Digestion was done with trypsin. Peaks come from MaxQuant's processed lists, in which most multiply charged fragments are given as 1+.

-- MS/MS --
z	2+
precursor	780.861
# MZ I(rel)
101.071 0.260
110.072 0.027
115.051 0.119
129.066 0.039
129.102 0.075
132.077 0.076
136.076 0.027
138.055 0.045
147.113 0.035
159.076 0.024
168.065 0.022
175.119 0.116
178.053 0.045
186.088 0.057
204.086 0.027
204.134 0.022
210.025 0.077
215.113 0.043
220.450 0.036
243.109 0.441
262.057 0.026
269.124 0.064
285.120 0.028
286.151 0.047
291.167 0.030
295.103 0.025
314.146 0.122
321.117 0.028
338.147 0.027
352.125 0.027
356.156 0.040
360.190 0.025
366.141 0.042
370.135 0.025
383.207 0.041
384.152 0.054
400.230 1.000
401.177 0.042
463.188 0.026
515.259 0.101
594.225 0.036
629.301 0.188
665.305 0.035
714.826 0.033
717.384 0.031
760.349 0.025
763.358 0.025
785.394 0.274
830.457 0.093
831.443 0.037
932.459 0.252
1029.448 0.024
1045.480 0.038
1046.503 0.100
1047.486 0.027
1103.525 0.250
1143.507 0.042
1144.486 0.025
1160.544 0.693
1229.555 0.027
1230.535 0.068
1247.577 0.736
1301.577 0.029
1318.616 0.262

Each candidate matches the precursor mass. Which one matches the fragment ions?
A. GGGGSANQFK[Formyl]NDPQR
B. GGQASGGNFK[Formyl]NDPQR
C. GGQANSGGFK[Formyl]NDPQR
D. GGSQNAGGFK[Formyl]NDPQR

The answer is GGQASGGNFK[Formyl]NDPQR, option B.

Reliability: 90%
What each peak is: 175.12 [y1] | 400.23 [y3] | 515.26 [y4] | 629.30 [y5] | 785.39 [y6] | 932.46 [y7] | 1046.50 [y8] | 1103.53 [y9] | 1160.54 [y10] | 1247.58 [y11] | 1318.62 [y12] | 115.05 [b2] | 243.11 [b3] | 314.15 [b4] | 401.18 [b5] | 286.15 [y2-17] | 383.21 [y3-17] | 1301.58 [y12-17] | 384.15 [b5-17] | 1029.45 [b11-17] | 215.11 [a3] | 159.08 [internal AS] | 186.09 [internal GQ] | 101.07 [imm(Q)]